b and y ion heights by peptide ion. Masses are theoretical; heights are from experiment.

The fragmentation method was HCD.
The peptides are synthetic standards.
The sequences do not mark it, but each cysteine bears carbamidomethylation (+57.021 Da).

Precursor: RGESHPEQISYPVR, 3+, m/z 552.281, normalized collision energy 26
(175.119, 80) (y1)
(284.135, 70) (b5^2+)
(343.172, 40) (b3)
(371.240, 90) (y3)
(397.183, 400) (b7^2+)
(430.204, 30) (b4)
(461.212, 430) (b8^2+)
(517.754, 200) (b9^2+)
(534.303, 90) (y4)
(544.790, 919) (y9^2+)
(561.270, 60) (b10^2+)
(567.263, 999) (b5)
(621.336, 410) (y5)
(642.802, 20) (b11^2+)
(656.836, 50) (y11^2+)
(691.328, 30) (b12^2+)
(734.420, 270) (y6)
(740.863, 30) (b13^2+)
(793.359, 30) (b7)
(862.478, 370) (y7)
(921.417, 10) (b8)
(991.521, 90) (y8)
(1088.573, 90) (y9)

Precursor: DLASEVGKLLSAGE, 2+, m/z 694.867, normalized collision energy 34
(148.060, 260) (y1)
(205.082, 639) (y2)
(229.118, 999) (b2)
(276.119, 140) (y3)
(300.155, 390) (b3)
(363.151, 150) (y4)
(387.187, 130) (b4)
(476.235, 50) (y5)
(516.230, 120) (b5)
(589.319, 50) (y6)
(615.298, 80) (b6)
(672.320, 30) (b7)
(717.414, 70) (y7)
(774.436, 440) (y8)
(800.415, 40) (b8)
(873.504, 240) (y9)
(913.499, 160) (b9)
(1002.547, 90) (y10)
(1026.583, 80) (b10)
(1089.579, 200) (y11)
(1113.615, 20) (b11)
(1160.616, 90) (y12)

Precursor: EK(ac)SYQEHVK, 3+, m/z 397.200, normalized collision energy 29
(147.113, 809) (y1)
(192.124, 80) (y3^2+)
(246.181, 340) (y2)
(300.155, 100) (b2)
(320.674, 110) (y5^2+)
(383.240, 410) (y3)
(402.206, 559) (y6^2+)
(445.722, 639) (y7^2+)
(512.283, 759) (y4)
(640.341, 999) (y5)
(803.405, 110) (y6)

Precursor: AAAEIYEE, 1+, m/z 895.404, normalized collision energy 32
(143.081, 170) (b2)
(148.060, 40) (y1)
(214.119, 380) (b3)
(277.103, 100) (y2)
(343.161, 999) (b4)
(440.166, 110) (y3)
(456.245, 170) (b5)
(619.309, 40) (b6)

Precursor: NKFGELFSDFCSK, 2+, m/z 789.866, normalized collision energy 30
(147.113, 100) (y1)
(234.145, 160) (y2)
(243.145, 30) (b2)
(345.184, 40) (b6^2+)
(390.214, 310) (b3)
(394.175, 240) (y3)
(447.235, 110) (b4)
(541.244, 300) (y4)
(576.278, 190) (b5)
(656.271, 130) (y5)
(689.362, 150) (b6)
(732.845, 230) (y12^2+)
(743.303, 420) (y6)
(836.430, 110) (b7)
(890.371, 480) (y7)
(1003.455, 470) (y8)
(1038.489, 80) (b9)
(1132.498, 150) (y9)
(1189.519, 999) (y10)
(1336.588, 260) (y11)

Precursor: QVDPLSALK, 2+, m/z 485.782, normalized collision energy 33
(147.113, 280) (y1)
(228.134, 60) (b2)
(260.197, 170) (y2)
(314.705, 490) (y6^2+)
(331.234, 140) (y3)
(343.161, 20) (b3)
(372.219, 60) (y7^2+)
(418.266, 460) (y4)
(531.350, 240) (y5)
(628.403, 999) (y6)
(743.430, 549) (y7)
(824.451, 10) (b8)
(842.498, 70) (y8)

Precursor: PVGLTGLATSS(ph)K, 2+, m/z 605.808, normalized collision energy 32
(147.113, 320) (y1)
(197.128, 999) (b2)
(254.150, 829) (b3)
(367.234, 300) (b4)
(468.282, 130) (b5)
(502.191, 150) (y4)
(525.303, 90) (b6)
(573.228, 90) (y5)
(638.387, 80) (b7)
(686.312, 60) (y6)
(709.424, 100) (b8)
(743.333, 240) (y7)
(810.472, 80) (b9)
(844.381, 430) (y8)
(1014.487, 609) (y10)
(1113.555, 360) (y11)

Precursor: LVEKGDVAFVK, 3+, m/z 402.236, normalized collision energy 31
(147.113, 936) (y1)
(197.128, 32) (y3^2+)
(213.160, 284) (b2)
(232.647, 11) (y4^2+)
(246.181, 579) (y2)
(282.181, 11) (y5^2+)
(321.676, 32) (b6^2+)
(342.202, 21) (b3)
(393.250, 400) (y3)
(432.253, 852) (y8^2+)
(464.287, 494) (y4)
(496.774, 358) (y9^2+)
(546.308, 579) (y10^2+)
(563.355, 263) (y5)
(642.346, 137) (b6)
(678.382, 95) (y6)
(735.404, 999) (y7)
(741.414, 63) (b7)
(812.451, 42) (b8)
(863.499, 358) (y8)
(992.541, 53) (y9)

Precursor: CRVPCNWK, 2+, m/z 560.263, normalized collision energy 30
(147.113, 390) (y1)
(317.139, 170) (b2)
(333.192, 280) (y2)
(337.149, 60) (b5^2+)
(416.207, 350) (b3)
(447.235, 190) (y3)
(673.291, 240) (b5)
(704.318, 250) (y5)
(787.334, 999) (b6)
(803.387, 70) (y6)
(973.413, 390) (b7)

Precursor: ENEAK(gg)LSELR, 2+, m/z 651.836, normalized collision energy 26
(175.119, 160) (y1)
(244.093, 140) (b2)
(288.203, 230) (y2)
(373.135, 130) (b3)
(417.246, 140) (y3)
(430.253, 110) (y6^2+)
(444.173, 50) (b4)
(465.772, 140) (y7^2+)
(504.278, 649) (y4)
(530.293, 120) (y8^2+)
(587.315, 180) (y9^2+)
(617.362, 999) (y5)
(686.310, 90) (b5)
(799.394, 100) (b6)
(859.500, 480) (y6)
(930.537, 390) (y7)
(1015.469, 60) (b8)
(1059.579, 250) (y8)
(1128.553, 40) (b9)